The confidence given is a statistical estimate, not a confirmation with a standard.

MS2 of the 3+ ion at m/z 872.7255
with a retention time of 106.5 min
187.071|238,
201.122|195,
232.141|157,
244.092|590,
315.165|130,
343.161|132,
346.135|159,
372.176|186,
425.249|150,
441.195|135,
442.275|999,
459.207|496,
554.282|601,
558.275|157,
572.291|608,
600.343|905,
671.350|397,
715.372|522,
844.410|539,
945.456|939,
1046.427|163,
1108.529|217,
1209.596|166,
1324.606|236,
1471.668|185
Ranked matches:
* DAGVTAESEGEVFDTYTEDGTPLGR - 99%
Modified residues: none
Elemental formula: C110H166N28O46
Precursor error: +1.4 ppm
Share of listed intensity explained: 68%
Backbone bonds with an ion: 13 of 24
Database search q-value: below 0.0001
From protein: Nudix hydrolase domain-containing protein (CHLRE_08g381800v5, A0A2K3DI36)
Protein positions: 10-34
Taxon: Chlamydomonas reinhardtii
Measured neutral mass: 2615.155 Da
Residues the ladder does not order: D1-A2, T5-E11, D14-T15, G20-T21, P22-L23, G24-R25
Annotated peaks:
- 187.071: b2
- 201.122: int VT
- 232.141: y2
- 244.092: b3
- 315.165: a4
- 343.161: b4
- 425.249: y4-17
- 442.275: y4
- 600.343: y6
- 715.372: y7
- 844.410: y8
- 945.456: y9
- 1046.427: b11
- 1108.529: y10
- 1324.606: y12
- 1471.668: y13

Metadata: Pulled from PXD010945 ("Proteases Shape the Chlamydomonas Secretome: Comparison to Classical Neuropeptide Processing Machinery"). The biological material was derived from Chlamydomonas reinhardtii. Sample conditions: material: soluble secretome of mating gametes; extract: SDS-PAGE gel slice, tryptic digest. Digestion was done with trypsin. Measured on Orbitrap Fusion.